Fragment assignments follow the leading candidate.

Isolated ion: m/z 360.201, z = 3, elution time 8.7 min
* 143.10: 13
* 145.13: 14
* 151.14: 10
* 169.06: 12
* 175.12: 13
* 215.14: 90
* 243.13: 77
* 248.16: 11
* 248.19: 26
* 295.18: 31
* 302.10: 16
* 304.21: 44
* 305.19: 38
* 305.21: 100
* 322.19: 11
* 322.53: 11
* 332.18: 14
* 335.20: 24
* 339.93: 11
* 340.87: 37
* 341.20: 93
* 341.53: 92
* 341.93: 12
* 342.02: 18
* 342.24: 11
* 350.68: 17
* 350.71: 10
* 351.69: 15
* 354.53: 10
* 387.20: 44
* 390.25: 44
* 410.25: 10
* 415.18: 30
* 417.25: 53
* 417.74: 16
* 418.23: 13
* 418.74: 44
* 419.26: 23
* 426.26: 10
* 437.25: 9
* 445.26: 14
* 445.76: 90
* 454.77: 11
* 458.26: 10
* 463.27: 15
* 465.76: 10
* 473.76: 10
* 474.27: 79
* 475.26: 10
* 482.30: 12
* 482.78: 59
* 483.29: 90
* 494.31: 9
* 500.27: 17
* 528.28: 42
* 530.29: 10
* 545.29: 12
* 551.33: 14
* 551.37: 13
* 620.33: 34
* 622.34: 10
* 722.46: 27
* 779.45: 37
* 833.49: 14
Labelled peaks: -
Sequence: no confident match
Neutral mass: 1077.581 Da

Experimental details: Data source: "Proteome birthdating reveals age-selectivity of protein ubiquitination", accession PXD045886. This sample is of Homo sapiens origin. Sample details: treatment: vehicle (DMSO). The digestion used trypsin. MS instrument: Orbitrap Fusion Lumos | fragmentation: HCD.